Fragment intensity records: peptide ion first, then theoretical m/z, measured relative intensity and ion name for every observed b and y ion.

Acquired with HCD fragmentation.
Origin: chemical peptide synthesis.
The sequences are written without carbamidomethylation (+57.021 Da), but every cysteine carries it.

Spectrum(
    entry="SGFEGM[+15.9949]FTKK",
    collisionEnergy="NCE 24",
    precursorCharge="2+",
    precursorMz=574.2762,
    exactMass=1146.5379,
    peaks={
    1060.5132: (30, "y9"),
    1003.4918: (120, "y8"),
    1001.4397: (100, "b9"),
    873.3447: (70, "b8"),
    856.4233: (729, "y7"),
    772.2971: (50, "b7"),
    727.3807: (859, "y6"),
    670.3593: (80, "y5"),
    625.2286: (50, "b6"),
    530.7603: (490, "y9^2"),
    523.3239: (100, "y4"),
    502.2495: (999, "y8^2"),
    478.1932: (20, "b5"),
    428.7153: (130, "y7^2"),
    421.1718: (200, "b4"),
    376.2554: (90, "y3"),
    364.1940: (20, "y6^2"),
    292.1292: (350, "b3"),
    275.2078: (130, "y2"),
    147.1128: (280, "y1"),
    145.0608: (90, "b2")
}
)

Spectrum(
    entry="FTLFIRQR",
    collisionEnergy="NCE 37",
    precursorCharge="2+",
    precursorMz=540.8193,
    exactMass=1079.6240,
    peaks={
    933.5629: (101, "y7"),
    906.5196: (145, "b7"),
    832.5152: (232, "y6"),
    778.4610: (290, "b6"),
    719.4311: (275, "y5"),
    572.3627: (159, "y4"),
    509.2758: (116, "b4"),
    467.2851: (521, "y7^2"),
    459.2786: (116, "y3"),
    416.7612: (362, "y6^2"),
    362.2074: (203, "b3"),
    360.2192: (203, "y5^2"),
    303.1775: (290, "y2"),
    286.6850: (43, "y4^2"),
    249.1234: (709, "b2"),
    175.1190: (999, "y1")
}
)

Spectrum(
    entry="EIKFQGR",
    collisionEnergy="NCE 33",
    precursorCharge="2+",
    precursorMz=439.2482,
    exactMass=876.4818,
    peaks={
    748.4464: (10, "y6"),
    635.3624: (569, "y5"),
    507.2674: (999, "y4"),
    374.7269: (40, "y6^2"),
    360.1990: (310, "y3"),
    318.1848: (230, "y5^2"),
    243.1339: (20, "b2"),
    232.1404: (130, "y2"),
    175.1190: (150, "y1")
}
)

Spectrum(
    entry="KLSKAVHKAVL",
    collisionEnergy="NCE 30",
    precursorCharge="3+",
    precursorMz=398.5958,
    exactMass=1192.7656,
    peaks={
    952.5938: (38, "y9"),
    764.4777: (192, "b7"),
    737.4669: (192, "y7"),
    666.4297: (115, "y6"),
    627.4188: (38, "b6"),
    567.3613: (461, "y5"),
    533.3426: (576, "y10^2"),
    531.8428: (269, "b10^2"),
    528.3504: (38, "b5"),
    482.3085: (576, "b9^2"),
    476.8005: (576, "y9^2"),
    457.3133: (77, "b4"),
    446.7900: (269, "b8^2"),
    433.2845: (192, "y8^2"),
    430.3024: (231, "y4"),
    382.7425: (115, "b7^2"),
    369.2371: (77, "y7^2"),
    333.7185: (77, "y6^2"),
    329.2183: (77, "b3"),
    314.2130: (38, "b6^2"),
    284.1843: (307, "y5^2"),
    242.1863: (115, "b2"),
    231.1703: (192, "y2"),
    132.1019: (999, "y1")
}
)

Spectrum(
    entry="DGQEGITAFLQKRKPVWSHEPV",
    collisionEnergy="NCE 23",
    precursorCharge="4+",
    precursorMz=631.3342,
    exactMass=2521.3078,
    peaks={
    784.0938: (97, "y20^3"),
    770.0659: (64, "b20^3"),
    741.4075: (967, "y19^3"),
    698.3933: (999, "y18^3"),
    679.3862: (129, "y17^3"),
    641.6915: (354, "y16^3"),
    608.0089: (64, "y15^3"),
    584.3299: (258, "y14^3"),
    430.1569: (161, "b4"),
    301.1143: (193, "b3"),
    215.1390: (419, "y2"),
    173.0557: (129, "b2"),
    118.0863: (97, "y1")
}
)

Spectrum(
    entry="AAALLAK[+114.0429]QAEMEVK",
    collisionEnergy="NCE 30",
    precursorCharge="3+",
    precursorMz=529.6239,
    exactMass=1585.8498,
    peaks={
    1260.6616: (80, "y10"),
    1147.5776: (370, "y9"),
    1076.5405: (330, "y8"),
    834.4026: (759, "y7"),
    758.4136: (100, "y13^2"),
    753.4617: (50, "b7"),
    722.8951: (490, "y12^2"),
    706.3440: (729, "y6"),
    687.3765: (400, "y11^2"),
    635.3069: (360, "y5"),
    630.8345: (969, "y10^2"),
    574.2924: (899, "y9^2"),
    538.7739: (549, "y8^2"),
    506.2643: (350, "y4"),
    440.2867: (120, "b5"),
    375.2238: (130, "y3"),
    327.2027: (330, "b4"),
    246.1812: (400, "y2"),
    214.1186: (779, "b3"),
    147.1128: (310, "y1"),
    143.0815: (999, "b2")
}
)

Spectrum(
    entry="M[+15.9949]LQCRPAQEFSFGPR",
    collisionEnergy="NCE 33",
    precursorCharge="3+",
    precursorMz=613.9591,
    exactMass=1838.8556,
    peaks={
    1135.5531: (140, "y10"),
    1130.5082: (20, "b9"),
    1038.5004: (50, "y9"),
    1001.4655: (20, "b8"),
    967.4632: (70, "y8"),
    873.4070: (40, "b7"),
    846.9174: (290, "y14^2"),
    839.4046: (200, "y7"),
    790.3754: (999, "y13^2"),
    726.3461: (639, "y12^2"),
    710.3621: (270, "y6"),
    705.3171: (30, "b5"),
    646.3307: (120, "y11^2"),
    568.2802: (130, "y10^2"),
    565.7577: (20, "b9^2"),
    563.2936: (300, "y5"),
    501.2364: (30, "b8^2"),
    476.2616: (140, "y4"),
    389.1853: (80, "b3"),
    353.1622: (20, "b5^2"),
    329.1932: (120, "y3"),
    272.1717: (30, "y2"),
    261.1267: (110, "b2"),
    175.1190: (60, "y1")
}
)

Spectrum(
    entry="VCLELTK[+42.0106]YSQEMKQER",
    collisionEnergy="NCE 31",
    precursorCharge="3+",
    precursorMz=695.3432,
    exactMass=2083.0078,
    peaks={
    1469.7053: (120, "y11"),
    1368.6576: (150, "y10"),
    1198.5521: (569, "y9"),
    1035.4888: (509, "y8"),
    992.9770: (220, "y15^2"),
    948.4567: (220, "y7"),
    912.9617: (999, "y14^2"),
    856.4196: (689, "y13^2"),
    820.3982: (170, "y6"),
    791.8983: (569, "y12^2"),
    735.3563: (549, "y11^2"),
    691.3556: (150, "y5"),
    684.8325: (370, "y10^2"),
    599.7797: (170, "y9^2"),
    560.3151: (150, "y4"),
    518.2480: (110, "y8^2"),
    502.2330: (30, "b4"),
    432.2201: (130, "y3"),
    373.1904: (130, "b3"),
    260.1064: (589, "b2"),
    175.1190: (160, "y1")
}
)

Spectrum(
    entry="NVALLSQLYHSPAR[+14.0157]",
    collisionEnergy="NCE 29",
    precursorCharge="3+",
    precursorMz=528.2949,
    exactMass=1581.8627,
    peaks={
    1185.6375: (10, "y10"),
    1072.5535: (110, "y9"),
    985.5214: (50, "y8"),
    857.4628: (120, "y7"),
    744.3787: (240, "y6"),
    734.9172: (40, "y13^2"),
    685.3830: (999, "y12^2"),
    662.3564: (10, "b12^2"),
    649.8644: (340, "y11^2"),
    593.3224: (370, "y10^2"),
    581.3154: (250, "y5"),
    536.7803: (350, "y9^2"),
    493.2643: (60, "y8^2"),
    444.2565: (180, "y4"),
    429.2350: (30, "y7^2"),
    398.2398: (40, "b4"),
    372.6930: (10, "y6^2"),
    357.2245: (90, "y3"),
    291.1613: (30, "y5^2"),
    285.1557: (190, "b3"),
    214.1186: (390, "b2"),
    189.1346: (70, "y1")
}
)

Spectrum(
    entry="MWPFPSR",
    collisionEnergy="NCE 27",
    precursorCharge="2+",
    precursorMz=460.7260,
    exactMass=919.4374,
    peaks={
    789.4042: (30, "y6"),
    603.3250: (999, "y5"),
    506.2722: (40, "y4"),
    395.2057: (30, "y6^2"),
    359.2037: (140, "y3"),
    318.1271: (170, "b2"),
    302.1661: (260, "y5^2"),
    175.1190: (20, "y1")
}
)